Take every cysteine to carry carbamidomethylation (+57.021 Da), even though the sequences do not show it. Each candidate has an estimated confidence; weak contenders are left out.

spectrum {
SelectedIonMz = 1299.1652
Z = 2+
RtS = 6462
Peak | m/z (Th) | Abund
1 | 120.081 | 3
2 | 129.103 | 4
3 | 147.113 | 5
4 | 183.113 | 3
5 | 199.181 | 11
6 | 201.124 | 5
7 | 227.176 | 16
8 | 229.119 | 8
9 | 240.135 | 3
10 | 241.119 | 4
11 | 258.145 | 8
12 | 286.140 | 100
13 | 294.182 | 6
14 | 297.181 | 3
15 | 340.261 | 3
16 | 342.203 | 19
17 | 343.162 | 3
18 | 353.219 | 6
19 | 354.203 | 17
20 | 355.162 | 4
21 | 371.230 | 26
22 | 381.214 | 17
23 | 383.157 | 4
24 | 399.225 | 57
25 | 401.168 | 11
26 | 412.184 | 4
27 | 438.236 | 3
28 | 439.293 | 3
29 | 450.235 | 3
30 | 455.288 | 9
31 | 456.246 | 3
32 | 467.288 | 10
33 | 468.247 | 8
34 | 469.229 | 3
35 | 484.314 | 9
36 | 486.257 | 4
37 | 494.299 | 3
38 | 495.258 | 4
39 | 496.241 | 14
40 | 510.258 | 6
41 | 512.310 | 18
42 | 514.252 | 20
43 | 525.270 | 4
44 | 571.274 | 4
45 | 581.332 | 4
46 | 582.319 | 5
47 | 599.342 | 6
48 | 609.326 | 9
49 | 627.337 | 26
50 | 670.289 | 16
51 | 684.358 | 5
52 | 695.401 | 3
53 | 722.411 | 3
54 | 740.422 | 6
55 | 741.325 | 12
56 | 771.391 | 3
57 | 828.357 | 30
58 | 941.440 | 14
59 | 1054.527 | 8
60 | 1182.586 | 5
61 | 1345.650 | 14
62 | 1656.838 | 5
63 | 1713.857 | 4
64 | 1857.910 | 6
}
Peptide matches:
* GDLLIDIGSGPTIYQLLSACESFK - 0.99
Chemical formula: C116H185N27O38S
Calculated mass: 2596.3095 Da
Precursor error: +2.5 ppm
Bonds covered: 18 of 23
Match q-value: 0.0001
Protein match: Nicotinamide N-methyltransferase (NNMT, P40261)
Protein positions: 56-79
Observed mass: 2596.316 Da
Stretches of unproven order: G1-L3, G8-S9, P11-I13
Assignments: 286.140 is b3, 399.225 is b4, 828.357 is y7, 627.337 is b6, 371.230 is a4, 342.203 is int(DLL), 512.310 is b5, 381.214 is y3, 227.176 is int(LL), 670.289 is y5, 1345.650 is y11, 941.440 is y8, 741.325 is y6, 199.181 is int(LL-CO), 455.288 is int(DLLI), 609.326 is b6-H2O, 484.314 is a5, 258.145 is a3, 1054.527 is y9, 229.119 is int(DL), 599.342 is a6, 294.182 is y2, 510.258 is y4, 1857.910 is y17, 740.422 is b7, 147.113 is y1, 201.124 is int(LS), 1656.838 is y14, 1182.586 is y10, 1713.857 is y15, 129.103 is y1-H2O, 771.391 is y13-H2O²⁺, 343.162 is int(SGPT), 340.261 is int(LLI), 494.299 is b5-H2O, 120.081 is imm F, 183.113 is int(LS-H2O), 722.411 is b7-H2O

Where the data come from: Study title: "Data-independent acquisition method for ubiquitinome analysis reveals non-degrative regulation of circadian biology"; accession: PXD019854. Derived from Homo sapiens. Conditions of this sample: strain: U2OS; material: cells; treatment: MG132 (proteasome inhibitor); dose: 10 µM; time: 4 h; medium: DMEM with 10% fetal bovine serum; extract: diGly (K-ε-GG) antibody enrichment; fraction: pool P2. Enzymatic digestion was performed using trypsin. Precursors were fragmented using HCD; instrument: Q Exactive.